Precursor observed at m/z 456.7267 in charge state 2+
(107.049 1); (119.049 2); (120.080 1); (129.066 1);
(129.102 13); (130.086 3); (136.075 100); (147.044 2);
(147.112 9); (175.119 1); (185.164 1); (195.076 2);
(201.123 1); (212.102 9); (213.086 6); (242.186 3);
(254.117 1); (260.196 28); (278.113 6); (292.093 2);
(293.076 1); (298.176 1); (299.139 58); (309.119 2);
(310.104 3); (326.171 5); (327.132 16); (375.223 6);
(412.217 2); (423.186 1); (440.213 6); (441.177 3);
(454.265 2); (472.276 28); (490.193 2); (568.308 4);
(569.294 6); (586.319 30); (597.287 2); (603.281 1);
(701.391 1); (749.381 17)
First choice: YYNPDIK
Posterior probability: 99%
Precursor mass error: -0.0 ppm | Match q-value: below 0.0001 | Residues the ladder does not order: none
Peaks accounted for: y_1-18 (129.10), y_1-17 (130.09), imm(Y) (136.08), y_1 (147.11), internal NP (212.10), internal PD (213.09), y_2-18 (242.19), y_2 (260.20), internal YN (278.11), a_2 (299.14), b_2-18 (309.12), internal PDI (326.17), b_2 (327.13), y_3 (375.22), internal NPDI (440.21), b_3 (441.18), y_4-18 (454.27), y_4 (472.28), internal YNPD (490.19), y_5-18 (568.31), y_5-17 (569.29), y_5 (586.32), y_6 (749.38)

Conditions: Recorded for this sample: material: cell lysate; treatment: vehicle (DMSO); time: 4 h. Digestion of the proteins employed trypsin. The data come from Orbitrap Fusion.